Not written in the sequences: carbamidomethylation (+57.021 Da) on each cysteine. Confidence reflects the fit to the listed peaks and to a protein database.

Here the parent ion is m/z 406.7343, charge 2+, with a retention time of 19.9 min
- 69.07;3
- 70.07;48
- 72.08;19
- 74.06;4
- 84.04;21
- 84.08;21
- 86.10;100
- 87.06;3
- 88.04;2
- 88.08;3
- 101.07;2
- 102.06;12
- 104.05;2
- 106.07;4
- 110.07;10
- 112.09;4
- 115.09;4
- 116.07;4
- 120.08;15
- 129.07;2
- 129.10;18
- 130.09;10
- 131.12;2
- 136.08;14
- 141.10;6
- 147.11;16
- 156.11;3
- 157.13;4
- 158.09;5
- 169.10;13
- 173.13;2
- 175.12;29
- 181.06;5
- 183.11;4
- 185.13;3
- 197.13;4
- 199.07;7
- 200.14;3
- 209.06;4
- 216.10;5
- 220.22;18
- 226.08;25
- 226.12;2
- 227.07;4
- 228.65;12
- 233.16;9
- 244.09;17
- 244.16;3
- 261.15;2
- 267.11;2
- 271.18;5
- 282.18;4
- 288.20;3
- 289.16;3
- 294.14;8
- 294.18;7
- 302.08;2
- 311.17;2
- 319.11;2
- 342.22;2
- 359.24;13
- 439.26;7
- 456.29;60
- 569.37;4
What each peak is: 86.10 is Imm-L/I, 456.29 is y4, 70.07 is Imm-P, 175.12 is y1, 226.08 is b2-H2O, 84.04 is Imm-E-H2O, 244.09 is b2, 169.10 is PA internal, 359.24 is y3, 102.06 is a1, 228.65 is y4++, 439.26 is y4-NH3, 141.10 is PA-CO internal, 271.18 is y2-NH3, 158.09 is y1-NH3, 216.10 is a2, 569.37 is y5, 157.13 is AI-CO internal, 282.18 is IPA internal, 112.09 is Imm-R-NH3, 227.07 is b2-NH3, 288.20 is y2, 185.13 is AI internal, 87.06 is Imm-N, 342.22 is y6++
Ranked matches: {"ENIPAIR": "99%"}
Mods: none
Calculated monoisotopic mass: 811.4552 Da
Share of listed intensity explained: 62%
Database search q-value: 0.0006
Observed mass: 811.454 Da
Order taken from the database: none

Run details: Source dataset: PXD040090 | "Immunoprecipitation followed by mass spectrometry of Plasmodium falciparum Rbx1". The sample was prepared from Plasmodium falciparum 3D7. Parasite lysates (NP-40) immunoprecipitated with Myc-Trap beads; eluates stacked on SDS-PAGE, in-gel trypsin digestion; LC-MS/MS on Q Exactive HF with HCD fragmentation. Sample details: genotype: episomal PfRbx1-myc expression; treatment: Myc-Trap immunoprecipitation; extract: anti-Myc immunoprecipitate eluate. The proteins were cleaved with trypsin. Instrument: Q Exactive HF (fragmentation by HCD).